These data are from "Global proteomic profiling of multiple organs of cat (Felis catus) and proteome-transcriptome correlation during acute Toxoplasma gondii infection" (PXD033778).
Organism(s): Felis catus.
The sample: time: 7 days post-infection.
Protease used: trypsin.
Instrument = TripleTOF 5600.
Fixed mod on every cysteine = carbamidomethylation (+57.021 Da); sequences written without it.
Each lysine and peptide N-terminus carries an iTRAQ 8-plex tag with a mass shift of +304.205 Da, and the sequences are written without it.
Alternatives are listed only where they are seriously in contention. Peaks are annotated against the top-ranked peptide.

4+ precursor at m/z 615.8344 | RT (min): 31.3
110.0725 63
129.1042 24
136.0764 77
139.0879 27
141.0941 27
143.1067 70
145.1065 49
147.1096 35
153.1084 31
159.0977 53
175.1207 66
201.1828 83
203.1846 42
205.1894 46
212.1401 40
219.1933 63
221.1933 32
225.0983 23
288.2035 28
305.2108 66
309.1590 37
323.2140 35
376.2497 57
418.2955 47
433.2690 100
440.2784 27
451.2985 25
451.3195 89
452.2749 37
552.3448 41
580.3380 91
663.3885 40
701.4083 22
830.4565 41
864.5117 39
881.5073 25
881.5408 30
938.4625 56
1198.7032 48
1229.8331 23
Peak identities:
175.12,y1 +R
881.54,y8
1198.70,y11 +AVF
452.27,y12^3 +R
376.25,b1 +A
433.27,b2 +G
580.34,b3 +F
938.46,b7
864.51,y8-NH3
552.34,a3
305.21,tag ion
Potential peptides:
1) AGFAGDDAPRAVFPSIVGRPR | 90%
Modifications: only the fixed ones; Molecular formula: C103[13C]7H174N33[15N]O30; Theoretical neutral mass: 2459.3340 Da; Matched intensity: 34%; Bonds covered: 8 of 20; Precursor neutral mass: 2459.308 Da